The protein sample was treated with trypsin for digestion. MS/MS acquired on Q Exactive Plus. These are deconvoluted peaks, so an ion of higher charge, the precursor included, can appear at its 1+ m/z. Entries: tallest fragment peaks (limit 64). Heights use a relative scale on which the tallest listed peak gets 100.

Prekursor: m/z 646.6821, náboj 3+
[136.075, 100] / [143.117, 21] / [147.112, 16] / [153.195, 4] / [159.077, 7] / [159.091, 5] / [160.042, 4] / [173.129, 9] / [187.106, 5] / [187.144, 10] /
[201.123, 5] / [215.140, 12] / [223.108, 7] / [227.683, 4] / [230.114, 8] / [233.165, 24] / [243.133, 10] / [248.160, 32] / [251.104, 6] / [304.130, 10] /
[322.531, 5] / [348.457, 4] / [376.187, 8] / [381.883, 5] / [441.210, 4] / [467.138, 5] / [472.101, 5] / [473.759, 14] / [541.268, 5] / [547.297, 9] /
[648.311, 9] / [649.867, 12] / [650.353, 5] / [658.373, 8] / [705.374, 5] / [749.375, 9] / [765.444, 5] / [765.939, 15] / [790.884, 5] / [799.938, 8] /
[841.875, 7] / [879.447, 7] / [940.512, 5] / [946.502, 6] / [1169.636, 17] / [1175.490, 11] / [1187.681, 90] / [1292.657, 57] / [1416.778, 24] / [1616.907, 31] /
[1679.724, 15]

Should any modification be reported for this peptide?
No modifications to list.

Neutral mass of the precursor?
1937.024 Da, the result of (m/z minus 1.00728) times 3.

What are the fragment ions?
* 147.112 = y1 +K
* 248.160 = y2 +T
* 1187.681 = y10
* 658.373 = y11^2 +Q
* 1416.778 = y12 +T
* 765.444 = y13^2 +L
* 1616.907 = y14 +S
* 159.077 = b2 +GT
* 649.867 = y11-17^2
* 799.938 = y14-18^2
* 304.130 = b3-18
* 173.129 = int(SL-28)
* 187.144 = int(LT-28)
* 201.123 = int(SL)
* 215.140 = int(LT)
* 223.108 = int(YS-28)
* 230.114 = int(TQ)
* 251.104 = int(YS)
* 376.187 = int(IFD)
* 136.075 = imm Y

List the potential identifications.
GTYSLTQPTIRPIFDTK
P(correct): 99%

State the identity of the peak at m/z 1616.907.
The peak at m/z 1616.907 comes from y14, that is, the last 14 residues (SLTQPTIRPIFDTK), charge 1+.

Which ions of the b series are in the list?
b2.

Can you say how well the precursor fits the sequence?
We calculate m/z 646.6826, so the error is -0.7 ppm.